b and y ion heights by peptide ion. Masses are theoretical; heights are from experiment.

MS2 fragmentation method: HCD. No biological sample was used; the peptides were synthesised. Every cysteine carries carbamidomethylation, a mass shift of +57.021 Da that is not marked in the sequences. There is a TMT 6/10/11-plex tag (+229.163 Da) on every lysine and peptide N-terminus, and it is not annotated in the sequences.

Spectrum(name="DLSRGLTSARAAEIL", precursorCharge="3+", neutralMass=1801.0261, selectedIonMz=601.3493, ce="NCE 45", ms2=[
    (132.102, 38, "y1"),
    (245.186, 19, "y2"),
    (345.197, 100, "b1"),
    (351.211, 25, "b4(2+)"),
    (379.722, 8, "b5(2+)"),
    (436.264, 5, "b6(2+)"),
    (445.266, 1, "y4"),
    (458.281, 43, "b2"),
    (486.787, 12, "b7(2+)"),
    (516.303, 15, "y5"),
    (530.303, 30, "b8(2+)"),
    (545.313, 35, "b3"),
    (551.317, 1, "y11(2+)"),
    (565.822, 27, "b9(2+)"),
    (629.367, 5, "y12(2+)"),
    (672.404, 6, "y6"),
    (672.883, 18, "y13(2+)"),
    (679.391, 2, "b11(2+)"),
    (729.425, 21, "y14(2+)"),
    (743.441, 10, "y7"),
    (758.436, 5, "b5"),
    (779.431, 2, "b13(2+)"),
    (830.473, 16, "y8"),
    (931.521, 18, "y9"),
    (1044.605, 5, "y10"),
    (1059.600, 2, "b8"),
    (1101.626, 18, "y11"),
    (1130.637, 2, "b9")
])

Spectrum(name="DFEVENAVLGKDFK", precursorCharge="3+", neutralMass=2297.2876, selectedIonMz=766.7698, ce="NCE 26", ms2=[
    (345.197, 35, "b1"),
    (376.276, 41, "y1"),
    (492.266, 8, "b2"),
    (498.318, 7, "y4(2+)"),
    (523.344, 99, "y2"),
    (526.829, 39, "y5(2+)"),
    (583.371, 39, "y6(2+)"),
    (621.308, 28, "b3"),
    (632.905, 17, "y7(2+)"),
    (638.371, 23, "y3"),
    (668.424, 13, "y8(2+)"),
    (720.377, 18, "b4"),
    (725.445, 41, "y9(2+)"),
    (789.966, 21, "y10(2+)"),
    (830.969, 24, "b11(2+)"),
    (839.501, 24, "y11(2+)"),
    (849.419, 15, "b5"),
    (888.483, 100, "b12(2+)"),
    (963.462, 8, "b6"),
    (977.556, 21, "y13(2+)"),
    (1034.499, 16, "b7"),
    (1052.651, 15, "y5"),
    (1133.568, 8, "b8"),
    (1165.734, 10, "y6")
])

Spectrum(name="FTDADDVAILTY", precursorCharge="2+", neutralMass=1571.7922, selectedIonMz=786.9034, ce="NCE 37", ms2=[
    (182.081, 5, "y1"),
    (283.129, 7, "y2"),
    (377.239, 3, "b1"),
    (478.286, 2, "b2"),
    (593.313, 12, "b3"),
    (664.350, 8, "b4"),
    (779.377, 13, "b5"),
    (894.404, 100, "b6"),
    (993.473, 31, "b7"),
    (1064.510, 68, "b8"),
    (1177.594, 9, "b9")
])

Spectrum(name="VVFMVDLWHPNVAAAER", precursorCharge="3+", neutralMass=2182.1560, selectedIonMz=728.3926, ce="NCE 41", ms2=[
    (175.119, 21, "y1"),
    (304.162, 2, "y2"),
    (329.239, 23, "b1"),
    (375.199, 3, "y3"),
    (414.222, 2, "y8(2+)"),
    (428.307, 26, "b2"),
    (446.236, 7, "y4"),
    (482.752, 2, "y9(2+)"),
    (517.273, 11, "y5"),
    (575.375, 36, "b3"),
    (616.341, 9, "y6"),
    (678.870, 1, "b9(2+)"),
    (706.416, 36, "b4"),
    (730.384, 13, "y7"),
    (784.418, 1, "b11(2+)"),
    (805.484, 12, "b5"),
    (827.437, 100, "y8"),
    (920.511, 92, "b6"),
    (964.496, 14, "y9"),
    (1033.595, 22, "b7"),
    (1150.575, 3, "y10"),
    (1219.675, 2, "b8"),
    (1263.659, 1, "y11"),
    (1378.686, 1, "y12")
])

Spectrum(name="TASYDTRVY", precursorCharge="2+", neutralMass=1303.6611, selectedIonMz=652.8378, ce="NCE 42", ms2=[
    (182.081, 10, "y1"),
    (281.150, 7, "y2"),
    (331.218, 23, "b1"),
    (402.255, 21, "b2"),
    (437.251, 5, "y3"),
    (489.287, 41, "b3"),
    (512.767, 4, "b7(2+)"),
    (538.298, 100, "y4"),
    (652.350, 13, "b4"),
    (767.377, 76, "b5"),
    (868.425, 9, "b6"),
    (974.458, 7, "y8")
])

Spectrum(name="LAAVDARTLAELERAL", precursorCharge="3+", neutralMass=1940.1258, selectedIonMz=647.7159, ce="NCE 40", ms2=[
    (132.102, 6, "y1"),
    (203.139, 5, "y2"),
    (343.254, 21, "b1"),
    (359.240, 13, "y3"),
    (414.291, 21, "b2"),
    (463.785, 5, "b7(2+)"),
    (485.328, 31, "b3"),
    (488.283, 6, "y4"),
    (514.309, 2, "b8(2+)"),
    (584.397, 16, "b4"),
    (586.343, 4, "y10(2+)"),
    (601.367, 13, "y5"),
    (606.369, 5, "b10(2+)"),
    (621.862, 100, "y11(2+)"),
    (670.890, 19, "b11(2+)"),
    (679.375, 1, "y12(2+)"),
    (699.424, 70, "b5"),
    (727.432, 6, "b12(2+)"),
    (730.409, 8, "y6"),
    (764.428, 2, "y14(2+)"),
    (770.461, 4, "b6"),
    (791.954, 7, "b13(2+)"),
    (799.947, 4, "y15(2+)"),
    (801.446, 21, "y7"),
    (914.531, 8, "y8"),
    (1015.578, 10, "y9")
])

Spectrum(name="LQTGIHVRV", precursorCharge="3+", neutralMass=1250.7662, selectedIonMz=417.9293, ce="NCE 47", ms2=[
    (255.661, 14, "y4(2+)"),
    (274.187, 73, "y2"),
    (343.254, 100, "b1"),
    (373.256, 31, "y3"),
    (471.313, 40, "b2"),
    (510.315, 17, "y4"),
    (572.361, 11, "b3"),
    (623.399, 1, "y5"),
    (629.382, 9, "b4"),
    (680.420, 2, "y6")
])

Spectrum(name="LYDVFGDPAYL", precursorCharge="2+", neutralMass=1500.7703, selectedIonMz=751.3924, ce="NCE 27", ms2=[
    (132.102, 2, "y1"),
    (295.165, 39, "y2"),
    (343.254, 2, "b1"),
    (463.255, 27, "y4"),
    (621.345, 8, "b3"),
    (720.413, 27, "b4"),
    (867.481, 14, "b5"),
    (924.503, 8, "b6"),
    (1039.530, 100, "b7"),
    (1207.620, 69, "b9")
])

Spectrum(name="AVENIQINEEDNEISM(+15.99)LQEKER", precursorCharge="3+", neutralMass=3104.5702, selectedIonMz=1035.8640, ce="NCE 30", ms2=[
    (175.119, 50, "y1"),
    (301.207, 50, "b1"),
    (331.213, 50, "y3(2+)"),
    (400.276, 50, "b2"),
    (529.318, 50, "b3"),
    (643.361, 50, "b4"),
    (689.882, 25, "y9(2+)"),
    (756.445, 75, "b5"),
    (811.424, 75, "y11(2+)"),
    (884.504, 100, "b6"),
    (997.588, 75, "b7"),
    (1111.631, 25, "b8"),
    (1240.673, 25, "b9"),
    (1265.672, 25, "y8"),
    (1484.743, 50, "b11")
])

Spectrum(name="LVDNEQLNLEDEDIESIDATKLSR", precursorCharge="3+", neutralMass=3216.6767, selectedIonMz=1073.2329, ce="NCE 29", ms2=[
    (175.119, 13, "y1"),
    (262.151, 7, "y2"),
    (343.254, 34, "b1"),
    (366.750, 5, "y4(2+)"),
    (375.235, 7, "y3"),
    (417.274, 4, "y5(2+)"),
    (442.323, 24, "b2"),
    (452.793, 100, "y6(2+)"),
    (510.306, 7, "y7(2+)"),
    (557.350, 62, "b3"),
    (566.848, 4, "y8(2+)"),
    (610.364, 28, "y9(2+)"),
    (671.393, 18, "b4"),
    (674.885, 7, "y10(2+)"),
    (731.427, 52, "y11(2+)"),
    (788.941, 11, "y12(2+)"),
    (800.435, 33, "b5"),
    (833.541, 6, "y5"),
    (853.462, 28, "y13(2+)"),
    (904.578, 29, "y6"),
    (910.976, 12, "y14(2+)"),
    (928.494, 54, "b6"),
    (975.497, 7, "y15(2+)"),
    (1019.605, 27, "y7"),
    (1032.039, 5, "y16(2+)"),
    (1041.578, 36, "b7"),
    (1089.060, 8, "y17(2+)"),
    (1132.689, 10, "y8"),
    (1145.602, 6, "y18(2+)"),
    (1155.621, 30, "b8"),
    (1209.632, 4, "y19(2+)"),
    (1219.721, 30, "y9"),
    (1268.705, 15, "b9"),
    (1274.153, 2, "y20(2+)"),
    (1331.174, 13, "y21(2+)"),
    (1348.763, 29, "y10"),
    (1397.747, 13, "b10"),
    (1438.222, 5, "y23(2+)"),
    (1461.847, 10, "y11"),
    (1512.774, 16, "b11"),
    (1522.290, 9, "b23(2+)"),
    (1576.874, 9, "y12"),
    (1641.817, 4, "b12"),
    (1705.917, 5, "y13"),
    (1756.844, 15, "b13"),
    (1820.944, 9, "y14"),
    (1949.986, 4, "y15"),
    (1998.970, 4, "b15")
])

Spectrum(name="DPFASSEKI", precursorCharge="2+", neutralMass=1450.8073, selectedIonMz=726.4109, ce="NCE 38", ms2=[
    (345.197, 100, "b1"),
    (442.250, 5, "b2"),
    (489.360, 19, "y2"),
    (554.316, 2, "y8(2+)"),
    (589.318, 10, "b3"),
    (618.402, 7, "y3"),
    (660.355, 13, "b4"),
    (660.864, 7, "b8(2+)"),
    (705.434, 11, "y4"),
    (747.387, 6, "b5"),
    (792.466, 16, "y5"),
    (834.419, 3, "b6"),
    (863.504, 13, "y6"),
    (963.462, 7, "b7"),
    (1010.572, 5, "y7"),
    (1107.625, 43, "y8")
])

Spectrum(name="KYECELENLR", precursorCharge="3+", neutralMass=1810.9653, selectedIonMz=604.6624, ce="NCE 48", ms2=[
    (175.119, 100, "y1"),
    (288.203, 14, "y2"),
    (294.218, 13, "b1(2+)"),
    (375.749, 8, "b2(2+)"),
    (387.211, 2, "y6(2+)"),
    (402.246, 32, "y3"),
    (440.271, 41, "b3(2+)"),
    (520.286, 35, "b4(2+)"),
    (531.289, 12, "y4"),
    (584.807, 64, "b5(2+)"),
    (587.428, 9, "b1"),
    (641.349, 10, "b6(2+)"),
    (644.373, 19, "y5"),
    (705.871, 6, "b7(2+)"),
    (762.892, 2, "b8(2+)"),
    (773.415, 6, "y6"),
    (879.534, 2, "b3"),
    (933.446, 10, "y7"),
    (1062.488, 3, "y8"),
    (1168.607, 2, "b5"),
    (1225.552, 7, "y9")
])